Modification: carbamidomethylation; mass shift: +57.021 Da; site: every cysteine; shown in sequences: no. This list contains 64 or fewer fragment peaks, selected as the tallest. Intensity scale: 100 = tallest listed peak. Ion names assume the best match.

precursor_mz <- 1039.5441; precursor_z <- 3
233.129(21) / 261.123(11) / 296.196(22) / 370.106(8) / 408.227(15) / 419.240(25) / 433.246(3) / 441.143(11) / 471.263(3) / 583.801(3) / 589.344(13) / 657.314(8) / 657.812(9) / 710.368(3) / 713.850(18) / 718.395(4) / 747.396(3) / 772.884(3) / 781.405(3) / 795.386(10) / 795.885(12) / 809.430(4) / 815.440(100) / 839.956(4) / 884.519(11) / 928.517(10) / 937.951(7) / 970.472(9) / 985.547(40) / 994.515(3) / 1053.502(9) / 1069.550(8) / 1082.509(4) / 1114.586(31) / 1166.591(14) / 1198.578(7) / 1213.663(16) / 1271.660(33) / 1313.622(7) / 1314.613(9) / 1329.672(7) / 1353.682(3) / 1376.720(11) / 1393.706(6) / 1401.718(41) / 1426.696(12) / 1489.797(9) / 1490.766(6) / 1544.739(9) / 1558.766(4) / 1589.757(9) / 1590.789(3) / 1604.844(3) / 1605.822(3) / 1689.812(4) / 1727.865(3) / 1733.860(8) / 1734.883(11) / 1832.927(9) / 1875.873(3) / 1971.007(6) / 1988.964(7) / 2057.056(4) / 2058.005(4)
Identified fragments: 419.240: y3 +PFR; 589.344: y5 +GI; 718.395: y6 +E; 815.440: y7 +P; 408.227: y7++; 928.517: y8 +L; 985.547: y9 +G; 1114.586: y10 +E; 1213.663: y11 +V; 1376.720: y12 +Y; 1489.797: y13 +L; 1604.844: y14 +D; 1733.860: y15 +E; 1832.927: y16 +V; 2057.056: y18 +SH; 1166.591: y20++ +FQ; 1271.660: y22++ +PL; 1401.718: y24++ +PY; 296.196: b3-H2O; 747.396: b13-H2O++; 233.129: int. PY-CO; 261.123: int. PY; 471.263: int. IPYP
Candidate: VTIPYPLFQSHVEDLYVEGLPEGIPFR at M+1
Posterior probability: 90%
Mods: none; Molecular formula: C148H219N33O41; From protein: General transcription factor II-I (GTF2I, P78347); Order taken from the database: V1-I3, P4-Y5, P6-L7, F8-Q9, S10-H11, G23-I24, P25-R27

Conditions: The sample was taken from Homo sapiens. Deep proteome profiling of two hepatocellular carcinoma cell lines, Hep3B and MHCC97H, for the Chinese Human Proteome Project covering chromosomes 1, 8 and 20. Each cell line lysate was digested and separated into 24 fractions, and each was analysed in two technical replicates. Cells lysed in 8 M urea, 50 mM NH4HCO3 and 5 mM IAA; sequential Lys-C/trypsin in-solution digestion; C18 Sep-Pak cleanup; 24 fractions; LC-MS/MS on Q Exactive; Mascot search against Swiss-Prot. Recorded for this sample: run type: fraction series; strain: Hep3B; material: cells; health: hepatocellular carcinoma; method: Q Exactive, data-dependent LC-MS/MS; fraction: fraction 15. Note that fragmentation was by HCD.